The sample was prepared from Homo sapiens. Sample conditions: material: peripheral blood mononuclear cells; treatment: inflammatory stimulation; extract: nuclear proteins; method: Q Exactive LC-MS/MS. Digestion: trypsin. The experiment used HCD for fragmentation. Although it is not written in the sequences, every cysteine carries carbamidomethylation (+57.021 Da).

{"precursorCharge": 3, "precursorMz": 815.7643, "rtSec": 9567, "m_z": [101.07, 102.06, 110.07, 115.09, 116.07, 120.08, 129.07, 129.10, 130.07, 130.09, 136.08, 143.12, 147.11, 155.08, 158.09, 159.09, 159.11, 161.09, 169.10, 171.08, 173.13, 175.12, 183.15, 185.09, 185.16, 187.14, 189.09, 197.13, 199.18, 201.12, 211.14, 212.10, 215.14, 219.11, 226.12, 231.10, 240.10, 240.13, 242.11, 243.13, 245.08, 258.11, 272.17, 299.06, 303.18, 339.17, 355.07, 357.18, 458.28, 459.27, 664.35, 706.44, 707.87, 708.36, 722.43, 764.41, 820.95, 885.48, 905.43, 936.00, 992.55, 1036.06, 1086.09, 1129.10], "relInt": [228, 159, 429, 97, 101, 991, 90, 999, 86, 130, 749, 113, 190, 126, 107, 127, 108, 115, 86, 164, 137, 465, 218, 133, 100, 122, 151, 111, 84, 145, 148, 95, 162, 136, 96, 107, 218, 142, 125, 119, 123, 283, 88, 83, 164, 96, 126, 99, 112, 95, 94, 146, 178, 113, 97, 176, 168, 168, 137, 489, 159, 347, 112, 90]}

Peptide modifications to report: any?
No, nothing to report.

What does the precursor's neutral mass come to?
2444.271 Da, obtained as 3 × (m/z − 1.00728).

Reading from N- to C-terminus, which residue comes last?
R, that is, arginine.

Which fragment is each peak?
936.00 y17²⁺, 175.12 y1, 1036.06 y19²⁺, 258.11 b3-H2O, 707.87 y13²⁺, 764.41 y14²⁺, 820.95 y15²⁺, 885.48 y16²⁺, 171.08 b2-H2O, 303.18 y3, 102.06 immonium E, 992.55 y18²⁺, 189.09 b2, 242.11 int SPG, 161.09 a2, 158.09 y1-NH3, 357.18 b4-H2O, 664.35 y12²⁺, 1129.10 y21²⁺

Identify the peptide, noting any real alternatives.
TSSVSITEIISPGRTELEIEGAR, probability 0.99

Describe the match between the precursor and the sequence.
Referenced to the computed m/z of 815.7659, the error is -2.0 ppm.

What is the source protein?
Protein mono-ADP-ribosyltransferase PARP9 (PARP9, Q8IXQ6), residues 568 to 590.